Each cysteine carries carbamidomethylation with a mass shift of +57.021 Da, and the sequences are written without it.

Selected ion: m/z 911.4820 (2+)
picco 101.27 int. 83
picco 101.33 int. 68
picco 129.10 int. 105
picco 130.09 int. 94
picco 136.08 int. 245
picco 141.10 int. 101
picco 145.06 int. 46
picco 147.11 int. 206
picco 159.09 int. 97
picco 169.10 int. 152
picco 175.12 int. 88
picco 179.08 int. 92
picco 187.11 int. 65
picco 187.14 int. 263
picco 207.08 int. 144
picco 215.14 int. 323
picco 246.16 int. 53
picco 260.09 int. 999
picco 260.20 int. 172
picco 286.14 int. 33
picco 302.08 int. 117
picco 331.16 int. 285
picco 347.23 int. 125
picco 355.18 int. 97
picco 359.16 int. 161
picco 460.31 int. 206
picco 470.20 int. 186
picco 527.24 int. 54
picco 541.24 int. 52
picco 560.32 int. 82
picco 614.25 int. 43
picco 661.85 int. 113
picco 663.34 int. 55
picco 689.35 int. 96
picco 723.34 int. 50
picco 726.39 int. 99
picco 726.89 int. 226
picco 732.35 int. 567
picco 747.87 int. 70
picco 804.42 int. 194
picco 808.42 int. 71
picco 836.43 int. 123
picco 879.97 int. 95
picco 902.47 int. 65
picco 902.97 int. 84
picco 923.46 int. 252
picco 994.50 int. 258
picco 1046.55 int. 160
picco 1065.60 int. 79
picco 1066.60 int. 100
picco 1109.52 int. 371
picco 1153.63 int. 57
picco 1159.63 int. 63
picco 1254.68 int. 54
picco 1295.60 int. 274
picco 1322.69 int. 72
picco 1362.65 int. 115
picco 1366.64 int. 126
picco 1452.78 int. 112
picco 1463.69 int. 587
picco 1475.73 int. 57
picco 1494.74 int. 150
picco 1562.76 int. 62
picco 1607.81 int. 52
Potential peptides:
1. TLIGDYLGEREDLSLK [0.99]
PTMs: none | Elemental formula: C80H132N20O28 | Calculated mass: 1820.9520 Da | Bond coverage: 9 of 15 | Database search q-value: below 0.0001
Peak identities:
ion	m/z
y1 +K	147.11
y2 +L	260.20
y3 +S	347.23
y4 +L	460.31
y9	1046.55
y10 +L	1159.63
y11 +Y	1322.69
y11^2	661.85
y13 +GD	1494.74
y13^2	747.87
y14 +I	1607.81
y14^2	804.42
b2 +TL	215.14
b6	663.34
b12	1362.65
b13 +L	1475.73
b14 +S	1562.76
y1-H2O	129.10
y1-NH3	130.09
a2	187.14
parent-H2O^2	902.47
parent-NH3^2	902.97
int(IGD)	286.14
imm Y	136.08

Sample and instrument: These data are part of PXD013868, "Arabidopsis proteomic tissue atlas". The sample derives from Arabidopsis thaliana. Sample details: strain: Columbia-0; genotype: wild type. For digestion, trypsin was used. Fragmentation by HCD; spectra measured on Q Exactive HF.